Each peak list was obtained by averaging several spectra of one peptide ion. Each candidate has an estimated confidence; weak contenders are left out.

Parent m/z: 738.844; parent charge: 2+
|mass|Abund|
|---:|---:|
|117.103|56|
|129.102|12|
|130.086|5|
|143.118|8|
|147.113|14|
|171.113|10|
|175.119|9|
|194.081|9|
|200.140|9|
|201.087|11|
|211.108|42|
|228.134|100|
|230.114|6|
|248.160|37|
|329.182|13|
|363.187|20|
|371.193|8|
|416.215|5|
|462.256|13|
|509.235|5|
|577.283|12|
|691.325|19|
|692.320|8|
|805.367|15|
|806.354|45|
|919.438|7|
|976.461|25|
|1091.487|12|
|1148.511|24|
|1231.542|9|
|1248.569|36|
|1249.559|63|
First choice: VQTGDGIN[Deamidated]NDVDTK [75%]; else VQTGDGINN[Deamidated]DVDTK [25%]
The peaks do not settle the modification site.
Protein match: Uncharacterized protein YbgS (ybgS, P0AAV6)
Peak labels, taking the likeliest candidate:
  129.102 y1-H2O
  130.086 y1-NH3
  143.118 internal-GI-CO
  147.113 y1
  171.113 internal-GI
  200.140 a2
  211.108 b2-NH3
  228.134 b2
  230.114 internal-QT
  248.160 y2
  329.182 b3
  363.187 y3
  462.256 y4
  577.283 y5
  691.325 y6
  692.320 y6 13C
  806.354 y7
  919.438 y8
  976.461 y9
  1091.487 y10
  1148.511 y11
  1231.542 y12-H2O
  1249.559 y12

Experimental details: The specimen is from Escherichia coli. Dissociation method: HCD.